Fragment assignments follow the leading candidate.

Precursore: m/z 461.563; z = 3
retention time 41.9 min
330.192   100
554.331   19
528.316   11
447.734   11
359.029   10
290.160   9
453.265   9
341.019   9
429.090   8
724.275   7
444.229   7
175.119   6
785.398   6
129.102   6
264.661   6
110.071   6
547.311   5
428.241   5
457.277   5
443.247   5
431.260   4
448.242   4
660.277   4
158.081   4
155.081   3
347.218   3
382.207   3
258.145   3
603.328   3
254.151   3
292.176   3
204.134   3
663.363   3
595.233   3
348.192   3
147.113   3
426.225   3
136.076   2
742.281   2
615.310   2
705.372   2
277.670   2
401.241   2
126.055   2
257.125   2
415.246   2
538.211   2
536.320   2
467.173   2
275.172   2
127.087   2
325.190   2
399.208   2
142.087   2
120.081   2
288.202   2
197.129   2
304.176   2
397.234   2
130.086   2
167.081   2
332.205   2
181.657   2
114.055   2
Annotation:
| m/z | ion |
|---|---|
| 110.071 | H immonium |
| 129.102 | y1-H2O |
| 130.086 | y1-NH3 |
| 147.113 | y1 |
| 258.145 | y2-NH3 |
| 264.661 | y5++ |
| 275.172 | y2 |
| 431.260 | y4 |
| 467.173 | b4-H2O |
| 528.316 | y5 |
| 538.211 | b5-H2O |
| 595.233 | b6-H2O |
| 724.275 | b7-H2O |
| 742.281 | b7 |
ID: EM(+15.99)AHAGELPGVQK
Confidence: 0.90
Calculated mass: 1381.6660 Da
Explained intensity: 17%
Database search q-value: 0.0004
Protein: Small ribosomal subunit protein uS14B (rpsZ, P9WH57)
Position in protein: 46-58
Protein's organism: Mycobacterium tuberculosis
Order not fixed by the main ion series: E1-E7, G10-V11

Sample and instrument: The specimen is from Mycobacterium tuberculosis H37Rv. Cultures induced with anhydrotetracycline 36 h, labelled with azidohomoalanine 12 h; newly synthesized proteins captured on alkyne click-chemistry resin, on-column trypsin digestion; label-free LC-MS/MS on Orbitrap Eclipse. Proteins were proteolysed with trypsin. Analysis was carried out on Orbitrap Eclipse.